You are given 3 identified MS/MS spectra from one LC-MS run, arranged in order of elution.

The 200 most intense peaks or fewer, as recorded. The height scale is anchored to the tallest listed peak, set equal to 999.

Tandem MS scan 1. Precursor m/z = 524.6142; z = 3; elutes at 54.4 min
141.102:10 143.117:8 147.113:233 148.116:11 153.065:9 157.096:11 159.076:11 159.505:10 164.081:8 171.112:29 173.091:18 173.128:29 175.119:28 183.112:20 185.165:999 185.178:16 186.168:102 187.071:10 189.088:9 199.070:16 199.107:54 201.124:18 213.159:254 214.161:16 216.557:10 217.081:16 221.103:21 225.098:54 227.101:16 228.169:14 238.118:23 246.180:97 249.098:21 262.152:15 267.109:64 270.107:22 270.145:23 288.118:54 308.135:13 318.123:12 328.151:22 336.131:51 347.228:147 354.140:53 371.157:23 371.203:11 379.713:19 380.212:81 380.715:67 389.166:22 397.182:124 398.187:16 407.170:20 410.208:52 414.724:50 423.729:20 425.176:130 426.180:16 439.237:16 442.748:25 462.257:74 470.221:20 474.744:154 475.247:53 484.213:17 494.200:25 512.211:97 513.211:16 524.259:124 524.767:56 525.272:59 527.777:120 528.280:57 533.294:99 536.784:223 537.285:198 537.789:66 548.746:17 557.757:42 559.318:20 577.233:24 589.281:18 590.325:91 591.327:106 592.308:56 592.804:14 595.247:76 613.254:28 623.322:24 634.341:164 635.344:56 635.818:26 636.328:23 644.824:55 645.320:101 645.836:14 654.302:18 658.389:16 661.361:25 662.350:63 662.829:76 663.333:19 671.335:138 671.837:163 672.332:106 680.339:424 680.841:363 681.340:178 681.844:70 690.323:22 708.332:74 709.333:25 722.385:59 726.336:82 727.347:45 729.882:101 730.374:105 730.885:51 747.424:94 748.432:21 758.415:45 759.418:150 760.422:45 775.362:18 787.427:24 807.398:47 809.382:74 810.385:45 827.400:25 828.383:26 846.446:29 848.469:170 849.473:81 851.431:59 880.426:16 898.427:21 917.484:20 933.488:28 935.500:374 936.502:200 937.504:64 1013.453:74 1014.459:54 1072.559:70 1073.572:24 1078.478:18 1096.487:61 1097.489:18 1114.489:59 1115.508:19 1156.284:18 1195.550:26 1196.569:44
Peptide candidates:
* LVASEHSTITADTVK (prob. 0.99)
Matched intensity: 64%; Protein match: Uncharacterized protein (B9G79_02020, A0A1Z3N4M5)
Peak identities: 147.113 is y1; 246.180 is y2; 347.228 is y3; 462.257 is y4; 533.294 is y5; 634.341 is y6; 747.424 is y7; 848.469 is y8; 935.500 is y9; 1072.559 is y10; 536.784 is y10^2+; 644.824 is y12^2+; 680.339 is y13^2+; 729.882 is y14^2+; 213.159 is b2; 228.169 is y2-18; 917.484 is y9-18; 527.777 is y10-18^2+; 592.308 is y11-18^2+; 635.818 is y12-18^2+; 671.335 is y13-18^2+; 807.398 is b8-18; 185.165 is a2; 143.117 is internal-VA-28; 159.076 is internal-AS; 171.112 is internal-VA; 173.091 is internal-TA; 173.128 is internal-TV-28; 183.112 is internal-TV-18; 187.071 is internal-AD; 189.088 is internal-ST; 199.070 is internal-SE-18; 201.124 is internal-TV; 217.081 is internal-SE; 225.098 is internal-HS; 249.098 is internal-EH-18; 267.109 is internal-EH; 270.107 is internal-ASE-18; 288.118 is internal-ASE; 336.131 is internal-SEH-18; 354.140 is internal-SEH; 389.166 is internal-TADT; 425.176 is internal-ASEH; 148.116 is y1 13C; 186.168 is a2 13C; 214.161 is b2 13C; 426.180 is internal-ASEH 13C; 528.280 is y10-18^2+ 13C; 537.285 is y10^2+ 13C; 537.789 is y10^2+ 13C2; 592.804 is y11-18^2+ 13C; 635.344 is y6 13C; 671.837 is y13-18^2+ 13C; 672.332 is y13-18^2+ 13C2; 680.841 is y13^2+ 13C; 681.340 is y13^2+ 13C2; 681.844 is y13^2+ 13C3; 748.432 is y7 13C; 849.473 is y8 13C; 936.502 is y9 13C; 937.504 is y9 13C2; 1073.572 is y10 13C

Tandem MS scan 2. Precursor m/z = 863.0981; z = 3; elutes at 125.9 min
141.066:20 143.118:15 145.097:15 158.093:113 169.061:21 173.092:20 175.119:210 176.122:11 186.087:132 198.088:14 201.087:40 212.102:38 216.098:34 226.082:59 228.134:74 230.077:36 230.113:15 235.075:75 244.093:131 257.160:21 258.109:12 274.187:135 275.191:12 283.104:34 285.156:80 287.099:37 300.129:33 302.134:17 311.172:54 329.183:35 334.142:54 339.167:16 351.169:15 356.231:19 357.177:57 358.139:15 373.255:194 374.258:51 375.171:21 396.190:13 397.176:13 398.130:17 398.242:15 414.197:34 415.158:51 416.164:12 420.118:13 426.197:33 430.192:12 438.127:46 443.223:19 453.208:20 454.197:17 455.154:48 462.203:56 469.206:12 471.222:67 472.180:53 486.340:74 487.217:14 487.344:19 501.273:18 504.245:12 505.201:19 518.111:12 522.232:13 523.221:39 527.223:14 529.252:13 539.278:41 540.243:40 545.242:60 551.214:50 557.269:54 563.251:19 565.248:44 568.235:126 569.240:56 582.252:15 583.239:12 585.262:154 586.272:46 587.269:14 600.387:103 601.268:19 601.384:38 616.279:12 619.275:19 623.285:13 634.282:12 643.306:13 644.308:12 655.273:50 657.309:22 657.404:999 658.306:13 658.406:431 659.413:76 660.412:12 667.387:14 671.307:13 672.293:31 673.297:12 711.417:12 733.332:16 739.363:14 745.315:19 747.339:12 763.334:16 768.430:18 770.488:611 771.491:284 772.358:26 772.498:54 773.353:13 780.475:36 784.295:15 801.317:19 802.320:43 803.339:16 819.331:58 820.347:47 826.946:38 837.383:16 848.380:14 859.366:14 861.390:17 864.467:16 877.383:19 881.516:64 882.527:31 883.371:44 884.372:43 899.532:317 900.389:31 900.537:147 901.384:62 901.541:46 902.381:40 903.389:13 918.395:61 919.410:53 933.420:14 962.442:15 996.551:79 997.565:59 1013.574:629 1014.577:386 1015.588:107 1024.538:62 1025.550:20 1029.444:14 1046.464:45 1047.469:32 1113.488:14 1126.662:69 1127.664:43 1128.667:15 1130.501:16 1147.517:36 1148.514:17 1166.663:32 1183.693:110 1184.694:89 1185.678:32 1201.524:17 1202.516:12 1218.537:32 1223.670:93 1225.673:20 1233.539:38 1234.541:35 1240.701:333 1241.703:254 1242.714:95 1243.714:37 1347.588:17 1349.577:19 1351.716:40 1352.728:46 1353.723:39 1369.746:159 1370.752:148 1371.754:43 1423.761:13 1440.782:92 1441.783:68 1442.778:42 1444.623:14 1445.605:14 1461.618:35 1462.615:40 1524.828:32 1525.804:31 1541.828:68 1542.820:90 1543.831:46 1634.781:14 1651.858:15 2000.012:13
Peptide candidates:
* NANDGISM[+15.9949]VQTAEGGLNEIGNIVVR (prob. 0.99)
Matched intensity: 81%
Peak identities: 175.119 is y1; 274.187 is y2; 373.255 is y3; 486.340 is y4; 600.387 is y5; 657.404 is y6; 770.488 is y7; 899.532 is y8; 1013.574 is y9; 1126.662 is y10; 1183.693 is y11; 1240.701 is y12; 1369.746 is y13; 1440.782 is y14; 1541.828 is y15; 186.087 is b2; 300.129 is b3; 415.158 is b4; 472.180 is b5; 585.262 is b6; 672.293 is b7; 819.331 is b8; 918.395 is b9; 1046.464 is b10; 1147.517 is b11; 1218.537 is b12; 1347.588 is b13; 1461.618 is b15; 257.160 is y2-17; 356.231 is y3-17; 881.516 is y8-18; 996.551 is y9-17; 1166.663 is y11-17; 1223.670 is y12-17; 1352.728 is y13-17; 1423.761 is y14-17; 169.061 is b2-17; 283.104 is b3-17; 398.130 is b4-17; 455.154 is b5-17; 568.235 is b6-17; 655.273 is b7-17; 801.317 is b8-18; 900.389 is b9-18; 1201.524 is b12-17; 158.093 is a2; 557.269 is a6; 145.097 is internal-TA-28; 173.092 is internal-TA; 201.087 is internal-AE; 212.102 is internal-QT-18; 216.098 is internal-NE-28; 226.082 is internal-NE-18; 228.134 is internal-VQ; 230.077 is internal-ND; 230.113 is internal-QT; 235.075 is internal-SM[+15.9949]; 244.093 is internal-NE; 258.109 is internal-AEG; 285.156 is internal-GLN; 287.099 is internal-NDG; 302.134 is internal-TAE; 311.172 is internal-VQT-18; 329.183 is internal-VQT; 334.142 is internal-SM[+15.9949]V; 339.167 is internal-LNE-18; 357.177 is internal-LNE; 358.139 is internal-ANDG; 375.171 is internal-M[+15.9949]VQ; 398.242 is internal-IGNI; 414.197 is internal-GLNE; 430.192 is internal-QTAE; 462.203 is internal-SM[+15.9949]VQ; 176.122 is y1 13C; 275.191 is y2 13C; 374.258 is y3 13C; 416.164 is b4 13C; 487.344 is y4 13C; 569.240 is b6-17 13C; 658.406 is y6 13C; 659.413 is y6 13C2; 660.412 is y6 13C3; 673.297 is b7 13C; 771.491 is y7 13C; 772.498 is y7 13C2; 882.527 is y8-18 13C; 900.537 is y8 13C; 901.541 is y8 13C2; 1014.577 is y9 13C; 1015.588 is y9 13C2; 1047.469 is b10 13C; 1127.664 is y10 13C; 1128.667 is y10 13C2; 1148.514 is b11 13C; 1184.694 is y11 13C; 1241.703 is y12 13C; 1242.714 is y12 13C2; 1243.714 is y12 13C3; 1353.723 is y13-17 13C; 1370.752 is y13 13C; 1371.754 is y13 13C2; 1441.783 is y14 13C; 1442.778 is y14 13C2; 1462.615 is b15 13C; 1542.820 is y15 13C; 1543.831 is y15 13C2

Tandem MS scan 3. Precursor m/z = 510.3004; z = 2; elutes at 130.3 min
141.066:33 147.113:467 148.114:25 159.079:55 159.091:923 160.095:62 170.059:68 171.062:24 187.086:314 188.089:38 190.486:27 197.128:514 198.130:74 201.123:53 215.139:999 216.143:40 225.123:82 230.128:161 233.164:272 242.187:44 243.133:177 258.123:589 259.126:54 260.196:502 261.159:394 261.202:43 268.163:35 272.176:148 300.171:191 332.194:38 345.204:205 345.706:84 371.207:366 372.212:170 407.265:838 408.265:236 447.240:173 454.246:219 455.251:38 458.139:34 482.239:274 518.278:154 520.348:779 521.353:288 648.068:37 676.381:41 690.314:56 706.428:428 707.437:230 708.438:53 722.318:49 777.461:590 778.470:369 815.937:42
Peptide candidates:
* ELAWIFLK (prob. 0.99)
Matched intensity: 85%; Protein match: Chromate transport protein (chrA, Q6MM16)
Peak identities: 147.113 is y1; 260.196 is y2; 407.265 is y3; 520.348 is y4; 706.428 is y5; 777.461 is y6; 243.133 is b2; 242.187 is y2-18; 345.204 is y5-17^2+; 225.123 is b2-18; 482.239 is b4-18; 215.139 is a2; 230.128 is internal-AW-28; 233.164 is internal-IF-28; 258.123 is internal-AW; 261.159 is internal-IF; 272.176 is internal-WI-28; 300.171 is internal-WI; 371.207 is internal-LAW; 447.240 is internal-WIF; 518.278 is internal-AWIF; 159.091 is Imm-W; 148.114 is y1 13C; 160.095 is Imm-W 13C; 216.143 is a2 13C; 259.126 is internal-AW 13C; 261.202 is y2 13C; 345.706 is y5-17^2+ 13C; 372.212 is internal-LAW 13C; 408.265 is y3 13C; 521.353 is y4 13C; 707.437 is y5 13C; 708.438 is y5 13C2; 778.470 is y6 13C

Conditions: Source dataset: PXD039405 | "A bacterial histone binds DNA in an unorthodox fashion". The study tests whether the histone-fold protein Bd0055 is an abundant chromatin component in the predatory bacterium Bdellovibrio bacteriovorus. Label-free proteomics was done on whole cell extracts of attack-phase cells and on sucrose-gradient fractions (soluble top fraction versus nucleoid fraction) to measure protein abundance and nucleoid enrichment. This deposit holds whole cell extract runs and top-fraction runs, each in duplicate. Recorded for this sample: organism: Bdellovibrio bacteriovorus; material: cells; extract: whole cell extract; method: Q Exactive, HCD, 120 min gradient. Protein cleavage by trypsin. The method of fragmentation was HCD.